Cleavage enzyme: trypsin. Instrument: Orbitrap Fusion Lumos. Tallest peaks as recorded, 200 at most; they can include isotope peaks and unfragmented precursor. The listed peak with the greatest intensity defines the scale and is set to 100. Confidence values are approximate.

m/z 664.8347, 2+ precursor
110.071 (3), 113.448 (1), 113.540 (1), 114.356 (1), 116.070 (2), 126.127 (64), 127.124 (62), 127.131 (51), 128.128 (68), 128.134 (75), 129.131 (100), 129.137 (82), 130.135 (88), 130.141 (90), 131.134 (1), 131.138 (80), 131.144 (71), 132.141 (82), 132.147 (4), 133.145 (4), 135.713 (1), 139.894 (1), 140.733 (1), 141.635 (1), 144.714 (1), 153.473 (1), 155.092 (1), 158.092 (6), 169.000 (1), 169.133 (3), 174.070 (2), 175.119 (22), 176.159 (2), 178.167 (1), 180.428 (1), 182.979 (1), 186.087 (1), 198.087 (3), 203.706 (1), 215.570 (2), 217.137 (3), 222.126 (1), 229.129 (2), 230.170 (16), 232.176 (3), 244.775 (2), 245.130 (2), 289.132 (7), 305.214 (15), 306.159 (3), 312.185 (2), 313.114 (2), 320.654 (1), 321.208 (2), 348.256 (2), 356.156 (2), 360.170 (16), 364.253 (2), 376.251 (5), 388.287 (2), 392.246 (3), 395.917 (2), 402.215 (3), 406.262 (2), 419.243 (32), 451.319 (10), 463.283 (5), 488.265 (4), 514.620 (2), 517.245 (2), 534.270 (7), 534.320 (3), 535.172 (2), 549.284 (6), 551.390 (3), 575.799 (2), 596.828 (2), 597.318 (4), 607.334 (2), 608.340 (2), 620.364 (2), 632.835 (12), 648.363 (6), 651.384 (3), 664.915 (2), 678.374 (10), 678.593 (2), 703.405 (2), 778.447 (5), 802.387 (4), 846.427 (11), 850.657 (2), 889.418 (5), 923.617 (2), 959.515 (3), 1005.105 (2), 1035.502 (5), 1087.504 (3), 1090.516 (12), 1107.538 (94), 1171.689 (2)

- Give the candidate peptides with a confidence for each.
  (+304.21)-ASANM(+15.99)DLMR (99%)

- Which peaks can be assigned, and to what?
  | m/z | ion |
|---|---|
| 175.119 | y1 +R |
| 306.159 | y2 +M |
| 419.243 | y3 +L |
| 534.270 | y4 +D |
| 376.251 | b1 +(+304.21)-A |
| 463.283 | b2 +S |
| 534.320 | b3 +A |
| 648.363 | b4 +N |
| 158.092 | y1-17 |
| 289.132 | y2-17 |
| 402.215 | y3-17 |
| 517.245 | y4-17 |
| 802.387 | y7-64 |
| 889.418 | y8-64 |
| 846.427 | b6-64 |
| 959.515 | b7-64 |
| 348.256 | a1 |
| 620.364 | a4 |
| 632.835 | parent-64(2+) |
| 305.214 | intact tag |
| 126.127 | tag reporter |
| 127.124 | tag reporter |
| 127.131 | tag reporter |
| 128.128 | tag reporter |
| 128.134 | tag reporter |
| 129.131 | tag reporter |
| 129.137 | tag reporter |
| 130.135 | tag reporter |
| 130.141 | tag reporter |
| 131.134 | tag reporter |
| 131.138 | tag reporter |
| 131.144 | tag reporter |
| 132.141 | tag reporter |
| 132.147 | tag reporter |
| 133.145 | tag reporter |